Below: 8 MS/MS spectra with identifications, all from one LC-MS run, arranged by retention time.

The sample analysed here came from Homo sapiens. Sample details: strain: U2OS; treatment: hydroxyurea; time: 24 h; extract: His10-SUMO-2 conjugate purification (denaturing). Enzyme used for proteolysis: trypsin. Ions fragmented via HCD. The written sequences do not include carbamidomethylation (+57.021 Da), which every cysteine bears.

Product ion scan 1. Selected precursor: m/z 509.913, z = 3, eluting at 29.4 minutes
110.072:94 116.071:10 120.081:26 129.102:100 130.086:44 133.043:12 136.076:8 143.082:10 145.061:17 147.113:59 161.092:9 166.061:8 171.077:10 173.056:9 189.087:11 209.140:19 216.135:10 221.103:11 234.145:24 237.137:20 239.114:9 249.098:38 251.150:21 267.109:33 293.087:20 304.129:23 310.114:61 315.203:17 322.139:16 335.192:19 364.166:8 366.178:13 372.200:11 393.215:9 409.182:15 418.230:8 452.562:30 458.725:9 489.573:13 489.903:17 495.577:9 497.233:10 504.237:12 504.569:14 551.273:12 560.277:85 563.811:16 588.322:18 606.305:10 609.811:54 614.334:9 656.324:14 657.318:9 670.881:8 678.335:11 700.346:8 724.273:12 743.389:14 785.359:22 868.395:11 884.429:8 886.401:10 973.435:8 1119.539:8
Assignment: (+43.01)-EHVPREMAAETSK
Estimated probability: 0.99
Alternative assignments: none in contention
Assignments: immonium H (110.072); y1-18 (129.102); y1-17 (130.086); internal AA (143.082); a1 (145.061); y1 (147.113); internal TS-28 (161.092); internal TS-18 (171.077); b1 (173.056); internal TS (189.087); y2-18 (216.135); y2 (234.145); b2 (310.114); y3 (335.192); b3 (409.182); y12^3+ (452.562); b8^2+ (497.233); p-17^3+ (504.237); p-17^3+ iso1 (504.569); y10-18^2+ (551.273); y10^2+ (560.277); y6 (606.305); y11^2+ (609.811); y12^2+ (678.335); y10 (1119.539)

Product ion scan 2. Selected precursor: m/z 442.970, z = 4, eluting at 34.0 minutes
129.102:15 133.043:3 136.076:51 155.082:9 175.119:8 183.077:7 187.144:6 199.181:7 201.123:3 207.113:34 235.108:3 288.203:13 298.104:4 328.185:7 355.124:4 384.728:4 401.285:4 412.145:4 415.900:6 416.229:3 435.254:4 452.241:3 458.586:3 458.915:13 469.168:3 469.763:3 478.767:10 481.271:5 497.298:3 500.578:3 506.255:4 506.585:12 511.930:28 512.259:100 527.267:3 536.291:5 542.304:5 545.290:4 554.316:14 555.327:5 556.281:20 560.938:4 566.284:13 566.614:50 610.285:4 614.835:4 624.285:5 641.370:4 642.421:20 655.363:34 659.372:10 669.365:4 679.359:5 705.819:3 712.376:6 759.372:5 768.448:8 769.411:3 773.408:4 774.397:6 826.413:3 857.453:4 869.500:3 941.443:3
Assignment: AYCERQGLSMRQ(+0.98)IR
Estimated probability: 0.90
Alternative assignments: AYCERQ(+0.98)GLSMRQIR (0.05)
Assignments for the first candidate: immonium C(cam) (133.043); immonium Y (136.076); y1 (175.119); internal LS (201.123); a2 (207.113); b2 (235.108); y2 (288.203); y10^3+ (415.900); y11^3+ (458.915); y8^2+ (481.271); y12^3+ (512.259); y9-18^2+ (536.291); y13^3+ (566.614); y10-17^2+ (614.835); y11-17^2+ (679.359); y12-17^2+ (759.372); y6-18 (773.408); y6-17 (774.397)

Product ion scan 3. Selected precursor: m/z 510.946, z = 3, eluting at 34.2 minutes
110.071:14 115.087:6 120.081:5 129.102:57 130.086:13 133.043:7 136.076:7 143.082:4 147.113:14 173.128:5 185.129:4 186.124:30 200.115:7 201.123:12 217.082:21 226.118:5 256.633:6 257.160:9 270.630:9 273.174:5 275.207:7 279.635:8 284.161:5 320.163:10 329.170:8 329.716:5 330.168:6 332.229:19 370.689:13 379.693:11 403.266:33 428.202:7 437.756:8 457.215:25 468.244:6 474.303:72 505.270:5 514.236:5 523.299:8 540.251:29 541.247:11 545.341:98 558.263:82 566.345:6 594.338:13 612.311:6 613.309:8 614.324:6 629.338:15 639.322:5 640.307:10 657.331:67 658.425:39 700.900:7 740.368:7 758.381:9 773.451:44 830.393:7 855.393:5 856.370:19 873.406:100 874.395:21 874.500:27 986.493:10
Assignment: (+43.01)-RQETVTDLAAAGKK
Estimated probability: 0.99
Alternative assignments: none in contention
Assignments: internal AA-28 (115.087); y1-18 (129.102); y1-17 (130.086); internal AA (143.082); y1 (147.113); internal TV-28 (173.128); internal LA (185.129); internal GK (186.124); b1 (200.115); internal TV (201.123); internal TD (217.082); internal AGK (257.160); b4-18^2+ (270.630); y6^2+ (273.174); y2 (275.207); b4^2+ (279.635); b5-18^2+ (320.163); b5^2+ (329.170); y7^2+ (329.716); internal ETV (330.168); y3 (332.229); b6-18^2+ (370.689); b6^2+ (379.693); y4 (403.266); b7-18^2+ (428.202); y9^2+ (437.756); b3 (457.215); y5 (474.303); p-17^3+ (505.270); b4-18 (540.251); y6 (545.341); b4 (558.263); a5 (629.338); b5-18 (639.322); b5-17 (640.307); b5 (657.331); y7 (658.425); b6-18 (740.368); b6 (758.381); y8 (773.451); b7-18 (855.393); b7 (873.406); y9 (874.500); b8 (986.493)

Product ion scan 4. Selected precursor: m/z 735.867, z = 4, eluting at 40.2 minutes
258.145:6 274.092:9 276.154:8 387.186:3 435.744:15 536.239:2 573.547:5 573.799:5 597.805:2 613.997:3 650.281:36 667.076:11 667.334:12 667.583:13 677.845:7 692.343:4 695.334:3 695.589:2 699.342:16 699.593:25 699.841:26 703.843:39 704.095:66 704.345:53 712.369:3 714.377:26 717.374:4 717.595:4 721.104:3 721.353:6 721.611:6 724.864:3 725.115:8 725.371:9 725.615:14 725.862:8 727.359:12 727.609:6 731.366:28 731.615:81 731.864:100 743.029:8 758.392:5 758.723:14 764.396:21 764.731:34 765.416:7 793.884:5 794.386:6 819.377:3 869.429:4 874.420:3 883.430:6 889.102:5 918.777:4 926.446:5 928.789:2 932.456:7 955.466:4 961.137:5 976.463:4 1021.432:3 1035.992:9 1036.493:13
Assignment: REILSDRHAFETARRLSHDNMEEK
Estimated probability: 0.90
Alternative assignments: none in contention
Assignments: y2-18 (258.145); y2 (276.154); y3-18 (387.186); b7^2+ (435.744); y4 (536.239); y5 (650.281); b11^2+ (677.845); b6 (714.377); p-18^4+ (731.366); p-17^4+ (731.615); p-17^4+ iso1 (731.864); y18^3+ (743.029); b19^3+ (764.396); b19^3+ iso1 (764.731); y13^2+ (793.884); y13^2+ iso1 (794.386); b22^3+ (889.102); y23^3+ (928.789); y17^2+ (1035.992); y17^2+ iso1 (1036.493)

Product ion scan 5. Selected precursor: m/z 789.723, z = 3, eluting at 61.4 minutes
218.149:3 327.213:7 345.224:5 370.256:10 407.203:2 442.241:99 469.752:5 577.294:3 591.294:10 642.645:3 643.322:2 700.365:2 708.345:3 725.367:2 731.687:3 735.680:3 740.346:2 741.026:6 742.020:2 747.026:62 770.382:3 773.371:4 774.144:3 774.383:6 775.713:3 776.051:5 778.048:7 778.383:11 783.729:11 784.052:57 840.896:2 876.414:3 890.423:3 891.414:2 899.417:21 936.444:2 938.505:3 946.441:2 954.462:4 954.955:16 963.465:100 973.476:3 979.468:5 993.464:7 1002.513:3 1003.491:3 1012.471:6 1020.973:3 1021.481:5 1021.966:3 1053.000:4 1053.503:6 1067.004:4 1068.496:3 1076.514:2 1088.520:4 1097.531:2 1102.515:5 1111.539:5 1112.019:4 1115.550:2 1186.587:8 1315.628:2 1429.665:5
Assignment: GLRDPWGRNEAWRYMGGFAK
Estimated probability: 0.99
Alternative assignments: none in contention
Assignments: y2 (218.149); b3 (327.213); b4 (442.241); b8^2+ (469.752); b10^2+ (591.294); b6-17 (708.345); b6 (725.367); internal PWGRNE (740.346); y7 (773.371); p-18^3+ (783.729); p-17^3+ (784.052); b15-17^2+ (936.444); b8 (938.505); y16-18^2+ (954.462); y16-17^2+ (954.955); y16^2+ (963.465); b16^2+ (973.476); b17-17^2+ (993.464); y17-17^2+ (1012.471); y17^2+ (1020.973); y17^2+ iso1 (1021.481); b18-17^2+ (1067.004); b19-17^2+ (1102.515); y9 (1115.550); y10 (1186.587); y11 (1315.628); y12 (1429.665)

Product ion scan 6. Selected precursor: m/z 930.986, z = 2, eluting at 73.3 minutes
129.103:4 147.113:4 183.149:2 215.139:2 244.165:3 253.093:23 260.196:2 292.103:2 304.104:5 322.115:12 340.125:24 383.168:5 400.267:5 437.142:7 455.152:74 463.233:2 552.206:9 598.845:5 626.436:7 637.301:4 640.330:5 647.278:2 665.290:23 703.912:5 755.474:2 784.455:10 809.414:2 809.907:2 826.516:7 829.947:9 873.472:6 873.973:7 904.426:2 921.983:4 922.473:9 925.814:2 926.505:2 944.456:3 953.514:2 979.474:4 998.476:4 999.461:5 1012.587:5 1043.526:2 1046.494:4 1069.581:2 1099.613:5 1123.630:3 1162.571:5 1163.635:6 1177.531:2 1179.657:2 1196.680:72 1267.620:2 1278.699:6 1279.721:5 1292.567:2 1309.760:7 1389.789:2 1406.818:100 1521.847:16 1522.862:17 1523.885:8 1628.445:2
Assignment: DSHDPLPSWAELLRPK
Estimated probability: 0.99
Alternative assignments: none in contention
Assignments: y1-18 (129.103); y1 (147.113); y2 (244.165); internal HD (253.093); b3-18 (322.115); b3 (340.125); y3 (400.267); b4-18 (437.142); b4 (455.152); internal HDPL (463.233); b5 (552.206); y10^2+ (598.845); y5 (626.436); b6-18 (647.278); b6 (665.290); y12^2+ (703.912); y6 (755.474); b14^2+ (809.414); y7 (826.516); y14^2+ (829.947); y15^2+ (873.472); y15^2+ iso1 (873.973); p-18^2+ (921.983); p-17^2+ (922.473); y8 (1012.587); y10-17 (1179.657); y10 (1196.680); y11 (1309.760); y12-17 (1389.789); y12 (1406.818); y13 (1521.847); y13 iso1 (1522.862)

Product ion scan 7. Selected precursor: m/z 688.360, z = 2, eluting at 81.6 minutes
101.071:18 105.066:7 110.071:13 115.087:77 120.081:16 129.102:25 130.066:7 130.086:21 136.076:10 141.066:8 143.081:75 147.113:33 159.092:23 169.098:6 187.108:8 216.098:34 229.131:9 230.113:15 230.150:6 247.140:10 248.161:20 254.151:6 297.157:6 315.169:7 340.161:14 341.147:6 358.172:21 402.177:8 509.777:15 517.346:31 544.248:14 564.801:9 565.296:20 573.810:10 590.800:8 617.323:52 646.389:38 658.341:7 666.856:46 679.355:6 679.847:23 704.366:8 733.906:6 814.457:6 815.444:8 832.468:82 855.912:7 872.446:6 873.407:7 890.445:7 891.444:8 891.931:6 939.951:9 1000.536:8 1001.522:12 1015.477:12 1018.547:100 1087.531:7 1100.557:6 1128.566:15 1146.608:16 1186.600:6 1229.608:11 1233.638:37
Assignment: (+43.01)-VSQWWERLTK
Estimated probability: 0.99
Alternative assignments: none in contention
Assignments: immonium Q (101.071); a1 (115.087); y1-18 (129.102); y1-17 (130.086); b1 (143.081); y1 (147.113); immonium W (159.092); internal SQ (216.098); b2 (230.113); y2-18 (230.150); y2 (248.161); b3-18 (340.161); b3-17 (341.147); b3 (358.172); internal SQW (402.177); y7^2+ (509.777); y4 (517.346); b4 (544.248); y8-18^2+ (564.801); y8-17^2+ (565.296); y8^2+ (573.810); y9^2+ (617.323); y5 (646.389); p-18^2+ (679.355); p-17^2+ (679.847); y6-18 (814.457); y6-17 (815.444); y6 (832.468); y7-18 (1000.536); y7-17 (1001.522); b7 (1015.477); y7 (1018.547); a8 (1100.557); b8 (1128.566); y8 (1146.608); b9 (1229.608); y9 (1233.638)

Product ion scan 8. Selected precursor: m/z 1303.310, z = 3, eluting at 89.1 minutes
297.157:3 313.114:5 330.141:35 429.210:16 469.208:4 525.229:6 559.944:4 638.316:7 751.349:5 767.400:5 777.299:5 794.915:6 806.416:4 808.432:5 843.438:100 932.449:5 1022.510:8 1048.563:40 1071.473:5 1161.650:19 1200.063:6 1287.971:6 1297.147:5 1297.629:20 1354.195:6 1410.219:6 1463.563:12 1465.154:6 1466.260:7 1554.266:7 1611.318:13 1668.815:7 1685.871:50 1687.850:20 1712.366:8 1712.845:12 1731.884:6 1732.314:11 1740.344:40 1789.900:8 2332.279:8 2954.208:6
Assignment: NSQVGSDNSSILLFDSTQESLPPSQDIPAIFREGMK
Estimated probability: 0.90
Alternative assignments: none in contention
Assignments: b3-17 (313.114); b3 (330.141); b4 (429.210); b5-17 (469.208); internal PPSQD (525.229); internal PPSQDI (638.316); y14^2+ (794.915); y15^2+ (843.438); y9 (1048.563); b11-18 (1071.473); y10 (1161.650); y23^2+ (1297.147); p-17^3+ (1297.629); y25^2+ (1410.219); y15 (1685.871); y32^2+ (1740.344); y33^2+ (1789.900)